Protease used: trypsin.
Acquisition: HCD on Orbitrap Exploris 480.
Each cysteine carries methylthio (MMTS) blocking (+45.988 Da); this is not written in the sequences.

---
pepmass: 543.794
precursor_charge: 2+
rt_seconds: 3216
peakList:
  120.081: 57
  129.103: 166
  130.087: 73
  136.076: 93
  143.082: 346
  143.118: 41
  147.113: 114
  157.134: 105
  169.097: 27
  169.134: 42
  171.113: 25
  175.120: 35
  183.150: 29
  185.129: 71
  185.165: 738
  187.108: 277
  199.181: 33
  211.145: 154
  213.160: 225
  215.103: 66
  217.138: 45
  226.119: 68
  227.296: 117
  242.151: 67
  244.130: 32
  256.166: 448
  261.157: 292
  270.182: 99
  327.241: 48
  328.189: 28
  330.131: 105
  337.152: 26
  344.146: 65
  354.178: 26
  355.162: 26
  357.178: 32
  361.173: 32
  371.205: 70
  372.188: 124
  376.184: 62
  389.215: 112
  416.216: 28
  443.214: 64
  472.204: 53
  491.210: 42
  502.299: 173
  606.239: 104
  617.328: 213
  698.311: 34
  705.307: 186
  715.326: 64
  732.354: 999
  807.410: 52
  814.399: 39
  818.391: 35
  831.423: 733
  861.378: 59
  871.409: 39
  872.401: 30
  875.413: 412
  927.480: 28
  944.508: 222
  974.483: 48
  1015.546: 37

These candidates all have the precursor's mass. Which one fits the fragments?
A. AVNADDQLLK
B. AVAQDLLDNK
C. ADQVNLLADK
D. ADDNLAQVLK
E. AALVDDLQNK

AALVDDLQNK, candidate E.

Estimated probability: 0.99
Fragment annotation: {"129.103": "y1-H2O", "130.087": "y1-NH3", "143.082": "b2", "147.113": "y1", "157.134": "int. AL-CO", "185.129": "int. AL", "185.165": "int. LV-CO", "187.108": "int. VD-CO", "213.160": "int. LV", "215.103": "int. VD", "242.151": "int. LQ", "244.130": "y2-NH3", "256.166": "b3", "261.157": "y2", "328.189": "int. LVD", "330.131": "int. VDD", "344.146": "int. DDL", "357.178": "int. DLQ", "371.205": "y3-H2O", "372.188": "y3-NH3", "389.215": "y3", "416.216": "y7^2", "443.214": "int. LVDD", "472.204": "int. DDLQ", "502.299": "y4", "617.328": "y5", "715.326": "y6-NH3", "732.354": "y6", "814.399": "y7-NH3", "831.423": "y7", "927.480": "y8-NH3", "944.508": "y8", "1015.546": "y9"}